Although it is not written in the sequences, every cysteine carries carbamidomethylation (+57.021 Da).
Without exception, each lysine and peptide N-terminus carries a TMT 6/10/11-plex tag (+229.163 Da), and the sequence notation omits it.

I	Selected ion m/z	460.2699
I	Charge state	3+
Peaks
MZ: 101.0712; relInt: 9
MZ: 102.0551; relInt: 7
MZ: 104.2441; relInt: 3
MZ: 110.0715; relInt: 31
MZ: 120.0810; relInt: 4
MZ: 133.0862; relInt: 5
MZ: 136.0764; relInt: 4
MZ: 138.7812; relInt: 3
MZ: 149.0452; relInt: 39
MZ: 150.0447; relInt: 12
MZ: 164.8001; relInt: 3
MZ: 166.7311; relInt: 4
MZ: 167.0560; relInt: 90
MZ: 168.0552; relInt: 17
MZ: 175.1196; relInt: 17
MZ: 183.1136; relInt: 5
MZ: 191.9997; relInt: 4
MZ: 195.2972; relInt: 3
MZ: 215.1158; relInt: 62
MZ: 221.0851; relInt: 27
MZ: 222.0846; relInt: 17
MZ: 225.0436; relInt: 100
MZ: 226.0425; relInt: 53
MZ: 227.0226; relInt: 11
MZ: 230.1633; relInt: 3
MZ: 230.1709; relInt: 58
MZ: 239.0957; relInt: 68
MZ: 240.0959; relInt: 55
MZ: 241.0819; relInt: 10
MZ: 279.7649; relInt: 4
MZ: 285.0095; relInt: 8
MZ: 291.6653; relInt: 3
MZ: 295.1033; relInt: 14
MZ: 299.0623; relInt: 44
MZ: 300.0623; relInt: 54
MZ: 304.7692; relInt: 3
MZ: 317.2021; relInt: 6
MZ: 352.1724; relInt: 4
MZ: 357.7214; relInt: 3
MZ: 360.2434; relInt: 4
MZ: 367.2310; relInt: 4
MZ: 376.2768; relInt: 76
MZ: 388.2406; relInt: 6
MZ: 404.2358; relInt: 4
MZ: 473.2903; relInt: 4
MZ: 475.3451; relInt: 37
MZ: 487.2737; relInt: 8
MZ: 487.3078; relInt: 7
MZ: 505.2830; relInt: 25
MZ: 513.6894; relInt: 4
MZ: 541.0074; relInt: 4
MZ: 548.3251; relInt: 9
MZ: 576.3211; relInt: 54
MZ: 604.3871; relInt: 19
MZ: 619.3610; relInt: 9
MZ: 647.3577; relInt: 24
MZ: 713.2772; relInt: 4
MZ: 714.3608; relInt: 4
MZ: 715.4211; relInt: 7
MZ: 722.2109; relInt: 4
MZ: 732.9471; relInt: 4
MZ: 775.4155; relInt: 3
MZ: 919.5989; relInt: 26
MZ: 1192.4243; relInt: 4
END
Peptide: SSTAAQEVK [near certain, 99%]
PTMs: only the fixed ones; Chemical formula: C53[13C]8H105N13[15N]2O20; Calculated mass: 1377.7869 Da; Precursor mass error: +0.7 ppm; Matched intensity: 29%; Bonds covered: 8 of 8; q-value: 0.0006; Species: Homo sapiens
Marked peaks: 101.07 [immonium Q]; 102.06 [immonium E]; 230.17 [whole tag]; 317.20 [b1]; 357.72 [y4-H2O^2]; 376.28 [y1]; 404.24 [b2]; 475.35 [y2]; 487.27 [b3-H2O]; 505.28 [b3]; 548.33 [a4]; 576.32 [b4]; 604.39 [y3]; 619.36 [a5]; 647.36 [b5]; 715.42 [y4-NH3]; 775.42 [b6]

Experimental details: Source species: Homo sapiens. Recorded for this sample: strain: iPSC line with NKX2-1 GFP and SFTPC tdTomato reporters; material: iPSC-derived alveolar epithelial type 2 cells; genotype: doxycycline-inducible KRAS G12D in AAVS1; extract: whole proteome; tmt mix: doxycycline vs vehicle. Protein digestion was performed with trypsin. What were the spectra measured on? Q Exactive HF-X. Where isotope peaks gave a fragment's charge, it was converted to its singly charged m/z.